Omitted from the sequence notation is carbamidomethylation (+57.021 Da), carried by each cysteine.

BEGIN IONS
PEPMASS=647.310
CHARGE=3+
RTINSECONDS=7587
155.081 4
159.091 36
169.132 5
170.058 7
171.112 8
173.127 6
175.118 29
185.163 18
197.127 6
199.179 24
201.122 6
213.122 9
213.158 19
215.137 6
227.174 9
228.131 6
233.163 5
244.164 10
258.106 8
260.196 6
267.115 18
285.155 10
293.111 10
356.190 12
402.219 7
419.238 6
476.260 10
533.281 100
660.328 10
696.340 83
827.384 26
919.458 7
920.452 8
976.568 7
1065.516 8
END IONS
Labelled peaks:
ion	m/z
y1 +R	175.118
y3 +PF	419.238
y4 +G	476.260
y5 +G	533.281
y6 +Y	696.340
y7 +M	827.384
b2 +GL	171.112
b3 +N	285.155
b4 +A	356.190
internal GP	155.081
internal LN	228.131
imm(W)	159.091
Rank 1: GLNAQWTDGGLMYGGPFR
Posterior probability: 0.99
Modifications: none; Molecular formula: C87H126N24O25S; Explained intensity: 60%; Backbone bonds with an ion: 9 of 17; Measured neutral mass: 1938.908 Da

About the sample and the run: Cleaved with trypsin. Instrument | Q Exactive.